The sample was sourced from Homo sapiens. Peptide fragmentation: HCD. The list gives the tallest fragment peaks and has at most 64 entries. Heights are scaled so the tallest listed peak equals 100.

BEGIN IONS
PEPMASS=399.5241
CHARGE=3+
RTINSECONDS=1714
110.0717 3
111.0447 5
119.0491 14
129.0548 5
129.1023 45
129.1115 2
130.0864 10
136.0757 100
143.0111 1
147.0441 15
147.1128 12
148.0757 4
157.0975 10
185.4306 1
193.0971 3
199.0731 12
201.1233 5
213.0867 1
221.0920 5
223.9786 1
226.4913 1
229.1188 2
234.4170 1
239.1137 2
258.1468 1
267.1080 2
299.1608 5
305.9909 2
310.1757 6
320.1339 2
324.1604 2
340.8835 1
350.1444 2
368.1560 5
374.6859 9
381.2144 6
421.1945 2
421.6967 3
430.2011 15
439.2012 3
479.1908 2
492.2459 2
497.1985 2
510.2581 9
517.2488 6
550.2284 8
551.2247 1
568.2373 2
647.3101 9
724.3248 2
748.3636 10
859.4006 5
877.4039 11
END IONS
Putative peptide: YGVETHEAYK, very high, 99%
Modified residues: none
Theoretical neutral mass: 1195.5510 Da
Error: -0.4 ppm
Intensity explained: 76%
Bond coverage: 9 of 9
Source protein: Ribosyldihydronicotinamide dehydrogenase [quinone] (NQO2, P16083)
Location: 68-77
Species: Homo sapiens
Order taken from the database: none
Peak labels: 147.1128 = y(1)+, 310.1757 = y(2)+, 381.2144 = y(3)+, 510.2581 = y(4)+, 647.3101 = y(5)+, 324.1604 = y(5)++, 748.3636 = y(6)+, 374.6859 = y(6)++, 877.4039 = y(7)+, 439.2012 = y(7)++, 517.2488 = y(9)++, 221.0920 = b(2)+, 129.1023 = y(1)-H2O+, 130.0864 = y(1)-NH3+, 492.2459 = y(4)-H2O+, 859.4006 = y(7)-H2O+, 430.2011 = y(7)-H2O++, 193.0971 = a(2)+, 157.0975 = int GV, 201.1233 = int VE-CO, 229.1188 = int VE, 239.1137 = int TH, 267.1080 = int HE, 350.1444 = int ETH-H2O, 368.1560 = int ETH, 497.1985 = int ETHE, 110.0717 = immonium H, 136.0757 = immonium Y